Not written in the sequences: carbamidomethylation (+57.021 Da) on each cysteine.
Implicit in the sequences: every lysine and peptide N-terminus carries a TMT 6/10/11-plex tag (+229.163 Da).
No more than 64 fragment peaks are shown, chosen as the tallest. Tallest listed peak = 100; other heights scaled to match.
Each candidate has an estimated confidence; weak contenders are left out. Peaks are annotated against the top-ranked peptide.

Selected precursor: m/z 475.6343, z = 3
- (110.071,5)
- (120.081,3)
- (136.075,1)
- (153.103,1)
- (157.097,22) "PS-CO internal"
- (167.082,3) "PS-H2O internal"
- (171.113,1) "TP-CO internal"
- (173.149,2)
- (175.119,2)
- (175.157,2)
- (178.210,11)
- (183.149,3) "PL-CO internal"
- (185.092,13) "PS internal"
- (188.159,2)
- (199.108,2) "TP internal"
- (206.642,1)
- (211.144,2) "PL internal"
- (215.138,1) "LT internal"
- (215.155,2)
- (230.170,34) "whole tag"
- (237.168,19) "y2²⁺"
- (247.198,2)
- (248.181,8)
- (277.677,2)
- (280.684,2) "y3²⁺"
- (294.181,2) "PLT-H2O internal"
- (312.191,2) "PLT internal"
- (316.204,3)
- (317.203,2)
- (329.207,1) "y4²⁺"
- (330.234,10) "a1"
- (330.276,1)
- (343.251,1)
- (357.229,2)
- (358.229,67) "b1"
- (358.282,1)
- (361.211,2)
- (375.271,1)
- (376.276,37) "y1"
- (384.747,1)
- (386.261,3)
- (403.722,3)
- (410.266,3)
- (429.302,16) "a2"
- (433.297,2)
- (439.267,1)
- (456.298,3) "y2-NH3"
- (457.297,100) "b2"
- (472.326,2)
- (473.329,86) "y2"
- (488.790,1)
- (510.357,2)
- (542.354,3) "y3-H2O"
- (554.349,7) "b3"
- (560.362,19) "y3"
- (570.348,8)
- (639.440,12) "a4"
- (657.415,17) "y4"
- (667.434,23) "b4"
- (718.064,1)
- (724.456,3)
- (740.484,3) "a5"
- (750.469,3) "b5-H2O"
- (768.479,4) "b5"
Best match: QVPLTPSPK
Probability: 0.99
Calculated mass: 1423.8804 Da
Mass error: +0.4 ppm
Explained intensity: 85%
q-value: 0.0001
Protein's organism: Mus musculus

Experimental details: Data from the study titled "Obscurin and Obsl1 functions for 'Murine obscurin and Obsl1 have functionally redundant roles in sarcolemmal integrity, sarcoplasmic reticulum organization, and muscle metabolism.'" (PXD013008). The sample comes from Mus musculus. Sample details: run type: fraction series; material: soleus muscle. The proteins were cleaved with trypsin. MS instrument: LTQ Orbitrap Elite | fragmentation: HCD.